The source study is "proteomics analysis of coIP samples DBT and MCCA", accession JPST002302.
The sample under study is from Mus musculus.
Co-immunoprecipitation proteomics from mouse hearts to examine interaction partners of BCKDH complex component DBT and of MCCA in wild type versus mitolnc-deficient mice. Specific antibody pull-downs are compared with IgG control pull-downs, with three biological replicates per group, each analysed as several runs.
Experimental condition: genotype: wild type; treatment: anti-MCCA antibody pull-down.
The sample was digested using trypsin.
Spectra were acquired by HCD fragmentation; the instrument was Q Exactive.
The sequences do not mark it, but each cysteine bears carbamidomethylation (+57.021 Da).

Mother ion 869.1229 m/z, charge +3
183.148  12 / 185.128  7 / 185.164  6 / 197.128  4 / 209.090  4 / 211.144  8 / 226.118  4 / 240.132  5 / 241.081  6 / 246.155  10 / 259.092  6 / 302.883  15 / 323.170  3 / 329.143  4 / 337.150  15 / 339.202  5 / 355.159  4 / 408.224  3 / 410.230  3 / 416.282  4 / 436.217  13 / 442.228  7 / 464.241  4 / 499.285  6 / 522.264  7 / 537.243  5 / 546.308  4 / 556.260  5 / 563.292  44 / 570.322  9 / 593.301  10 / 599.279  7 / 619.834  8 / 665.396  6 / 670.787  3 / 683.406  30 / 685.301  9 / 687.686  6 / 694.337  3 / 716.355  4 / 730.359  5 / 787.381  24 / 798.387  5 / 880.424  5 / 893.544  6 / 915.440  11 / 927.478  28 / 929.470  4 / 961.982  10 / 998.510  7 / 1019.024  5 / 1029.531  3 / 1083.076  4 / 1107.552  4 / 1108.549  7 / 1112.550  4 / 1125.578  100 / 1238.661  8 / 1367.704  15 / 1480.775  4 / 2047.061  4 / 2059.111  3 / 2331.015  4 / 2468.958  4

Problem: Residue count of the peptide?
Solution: A total of 24 residues.

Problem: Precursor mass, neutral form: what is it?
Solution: Multiplying (m/z − 1.00728) by 3 gives a neutral mass of 2604.347 Da.

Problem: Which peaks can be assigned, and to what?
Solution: int(IP-28) = 183.15, b2 = 185.13, int(IP) = 211.14, int(Q[+0.9840]E-18) = 241.08, y2 = 246.16, int(Q[+0.9840]E) = 259.09, int(AAGE) = 329.14, int(PLQ) = 339.20, b5 = 442.23, y4 = 522.26, b11-18^2+ = 546.31, int(PLSQ[+0.9840]E) = 556.26, y10^2+ = 563.29, b6 = 570.32, y5 = 593.30, b12^2+ = 619.83, b7-18 = 665.40, b7 = 683.41, int(PLSQ[+0.9840]EE) = 685.30, y6 = 730.36, y7 = 787.38, b9 = 893.54, y8 = 915.44, y17^2+ = 961.98, b19-17^2+ = 998.51, y10-17 = 1108.55, y10 = 1125.58, b12 = 1238.66, b13 = 1367.70, b14 = 1480.78

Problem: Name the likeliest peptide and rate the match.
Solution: IAAGEKIPLSQ[+0.9840]EEIPLQGHAFEAR [90%]